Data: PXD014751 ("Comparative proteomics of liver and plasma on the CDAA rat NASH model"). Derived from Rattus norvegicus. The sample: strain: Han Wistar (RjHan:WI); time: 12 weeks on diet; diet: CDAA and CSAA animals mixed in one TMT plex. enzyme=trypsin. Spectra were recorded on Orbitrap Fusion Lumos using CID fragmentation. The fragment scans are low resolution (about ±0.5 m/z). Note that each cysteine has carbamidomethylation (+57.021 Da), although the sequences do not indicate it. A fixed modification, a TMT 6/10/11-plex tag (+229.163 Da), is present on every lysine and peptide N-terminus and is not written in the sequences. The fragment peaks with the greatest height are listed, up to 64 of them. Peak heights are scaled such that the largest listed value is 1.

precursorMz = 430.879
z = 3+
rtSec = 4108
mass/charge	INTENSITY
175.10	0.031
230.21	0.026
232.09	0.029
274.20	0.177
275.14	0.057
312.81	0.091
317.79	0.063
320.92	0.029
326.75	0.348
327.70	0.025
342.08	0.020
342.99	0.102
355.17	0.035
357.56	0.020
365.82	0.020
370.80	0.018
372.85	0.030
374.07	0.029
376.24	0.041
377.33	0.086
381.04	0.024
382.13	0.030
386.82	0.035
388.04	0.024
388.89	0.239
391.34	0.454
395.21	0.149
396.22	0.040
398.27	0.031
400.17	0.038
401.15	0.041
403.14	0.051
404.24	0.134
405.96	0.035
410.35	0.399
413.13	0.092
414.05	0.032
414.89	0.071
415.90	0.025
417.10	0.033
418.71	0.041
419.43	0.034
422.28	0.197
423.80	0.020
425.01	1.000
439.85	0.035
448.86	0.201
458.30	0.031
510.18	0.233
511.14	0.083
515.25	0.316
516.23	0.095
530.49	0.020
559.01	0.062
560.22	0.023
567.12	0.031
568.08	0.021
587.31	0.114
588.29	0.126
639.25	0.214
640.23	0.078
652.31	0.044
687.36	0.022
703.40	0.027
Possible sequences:
1. GLDHEDYGR (99%)
PTMs: only the fixed ones; Chemical formula: C52[13C]4H84N15[15N]O19; Explained intensity: 57%; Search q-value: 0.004; Neutral mass: 1289.615 Da; Order not fixed by the main ion series: G1-L2
Fragment matches:
ion	m/z
y1+	175.10
y2+	232.09
b4++	326.75
y6++	388.89
b5++	391.34
y3+	395.21
y3+ 13C	396.22
b2+	400.17
precursor-H2O+++	425.01
b6++	448.86
y4+	510.18
y4+ 13C	511.14
b3+	515.25
b3+ 13C	516.23
y5+	639.25
y5+ 13C	640.23
b4+	652.31